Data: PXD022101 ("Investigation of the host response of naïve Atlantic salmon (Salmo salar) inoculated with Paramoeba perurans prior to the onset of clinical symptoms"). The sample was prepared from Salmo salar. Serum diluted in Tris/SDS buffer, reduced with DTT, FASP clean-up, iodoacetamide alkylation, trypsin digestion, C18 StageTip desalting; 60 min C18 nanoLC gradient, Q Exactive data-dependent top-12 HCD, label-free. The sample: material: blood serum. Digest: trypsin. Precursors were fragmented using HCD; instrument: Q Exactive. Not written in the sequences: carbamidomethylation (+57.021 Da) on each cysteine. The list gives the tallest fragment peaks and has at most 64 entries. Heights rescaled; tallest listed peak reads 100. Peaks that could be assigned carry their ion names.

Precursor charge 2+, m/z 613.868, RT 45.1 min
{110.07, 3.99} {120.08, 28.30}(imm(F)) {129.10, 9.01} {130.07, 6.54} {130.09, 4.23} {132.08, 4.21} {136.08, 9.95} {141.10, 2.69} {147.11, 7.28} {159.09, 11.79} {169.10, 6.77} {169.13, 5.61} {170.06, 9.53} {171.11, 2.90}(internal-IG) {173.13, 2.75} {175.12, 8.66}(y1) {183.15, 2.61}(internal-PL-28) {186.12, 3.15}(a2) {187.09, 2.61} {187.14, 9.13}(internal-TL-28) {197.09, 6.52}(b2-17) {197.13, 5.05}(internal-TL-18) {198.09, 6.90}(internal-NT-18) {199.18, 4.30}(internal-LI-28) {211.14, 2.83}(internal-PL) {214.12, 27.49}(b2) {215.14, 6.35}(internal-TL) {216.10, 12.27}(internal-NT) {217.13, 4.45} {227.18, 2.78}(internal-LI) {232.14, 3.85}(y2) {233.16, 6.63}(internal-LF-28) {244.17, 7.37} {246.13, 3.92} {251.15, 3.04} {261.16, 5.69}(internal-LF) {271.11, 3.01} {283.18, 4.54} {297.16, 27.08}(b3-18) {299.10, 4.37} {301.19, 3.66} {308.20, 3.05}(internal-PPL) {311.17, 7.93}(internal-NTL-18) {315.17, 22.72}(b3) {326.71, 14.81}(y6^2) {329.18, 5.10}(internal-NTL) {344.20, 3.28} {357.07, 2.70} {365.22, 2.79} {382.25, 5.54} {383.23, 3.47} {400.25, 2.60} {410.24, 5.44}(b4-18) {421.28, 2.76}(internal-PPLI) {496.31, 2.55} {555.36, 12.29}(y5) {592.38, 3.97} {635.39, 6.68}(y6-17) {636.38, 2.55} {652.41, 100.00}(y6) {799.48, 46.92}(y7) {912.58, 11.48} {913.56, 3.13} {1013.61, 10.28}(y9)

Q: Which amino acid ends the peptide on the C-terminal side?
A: R, that is, arginine.

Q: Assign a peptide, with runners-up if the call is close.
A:
1) VNTLFPPLIGR [very high]

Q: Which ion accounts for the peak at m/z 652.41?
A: The m/z 652.41 peak is y6, meaning the last 6 residues (PPLIGR), charge 1+.

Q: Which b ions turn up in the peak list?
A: b2 and b3.

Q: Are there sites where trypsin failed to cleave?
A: No site was missed.